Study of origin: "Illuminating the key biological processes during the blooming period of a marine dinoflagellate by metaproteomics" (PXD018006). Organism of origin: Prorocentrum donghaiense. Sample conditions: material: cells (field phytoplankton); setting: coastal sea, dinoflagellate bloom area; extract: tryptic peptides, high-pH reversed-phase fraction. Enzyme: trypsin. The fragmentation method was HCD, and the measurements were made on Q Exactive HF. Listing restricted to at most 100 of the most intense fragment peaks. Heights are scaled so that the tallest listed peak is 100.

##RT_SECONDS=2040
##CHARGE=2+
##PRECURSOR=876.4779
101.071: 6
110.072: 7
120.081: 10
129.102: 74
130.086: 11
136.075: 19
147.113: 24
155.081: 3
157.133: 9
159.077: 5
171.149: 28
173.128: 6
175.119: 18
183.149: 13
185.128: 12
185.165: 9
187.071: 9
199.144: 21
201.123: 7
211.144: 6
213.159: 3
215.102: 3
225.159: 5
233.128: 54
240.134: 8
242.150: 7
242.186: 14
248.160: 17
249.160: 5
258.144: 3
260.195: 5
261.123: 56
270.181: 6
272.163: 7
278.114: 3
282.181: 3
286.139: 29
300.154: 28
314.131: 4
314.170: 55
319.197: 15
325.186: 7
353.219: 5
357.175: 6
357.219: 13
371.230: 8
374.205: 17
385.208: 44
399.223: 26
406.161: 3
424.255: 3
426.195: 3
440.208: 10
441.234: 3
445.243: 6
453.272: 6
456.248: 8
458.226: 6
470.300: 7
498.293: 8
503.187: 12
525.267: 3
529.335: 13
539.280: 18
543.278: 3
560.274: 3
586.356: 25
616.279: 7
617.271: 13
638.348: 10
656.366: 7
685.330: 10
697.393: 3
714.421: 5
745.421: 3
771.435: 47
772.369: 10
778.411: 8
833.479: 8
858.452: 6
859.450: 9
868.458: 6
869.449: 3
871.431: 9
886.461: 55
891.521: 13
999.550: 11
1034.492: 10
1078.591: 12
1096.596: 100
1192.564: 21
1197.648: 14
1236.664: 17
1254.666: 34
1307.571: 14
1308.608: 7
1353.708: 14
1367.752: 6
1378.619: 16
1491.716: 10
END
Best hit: VVDALGTPIDGQGPIATK, probability 99%
Modified residues: none
Theoretical neutral mass: 1750.9465 Da
Share of listed intensity explained: 59%
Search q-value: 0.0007
Neutral mass: 1750.941 Da
Residues the ladder does not order: P14-I15
Labelled peaks: 147.113 (y1+ +K); 248.160 (y2+ +T); 319.197 (y3+ +A); 529.335 (y5+ +PI); 586.356 (y6+ +G); 714.421 (y7+ +Q); 771.435 (y8+ +G); 886.461 (y9+ +D); 999.550 (y10+ +I); 1096.596 (y11+ +P); 1197.648 (y12+ +T); 1254.666 (y13+ +G); 1367.752 (y14+ +L); 199.144 (b2+ +VV); 314.170 (b3+ +D); 385.208 (b4+ +A); 498.293 (b5+ +L); 656.366 (b7+ +GT); 129.102 (y1-H2O+); 130.086 (y1-NH3+); 697.393 (y7-NH3+); 868.458 (y9-H2O+); 1078.591 (y11-H2O+); 1236.664 (y13-H2O+); 638.348 (b7-H2O+); 171.149 (a2+); 470.300 (a5+); 155.081 (GP internal); 157.133 (AL-CO internal); 159.077 (GT internal); 183.149 (PI-CO internal); 185.128 (AL internal); 187.071 (DA internal); 211.144 (PI internal); 215.102 (VD internal); 242.150 (ALG internal); 282.181 (PIA internal); 286.139 (VDA internal); 300.154 (DAL internal); 357.175 (DALG internal); 399.223 (VDAL internal); 101.071 (immonium Q)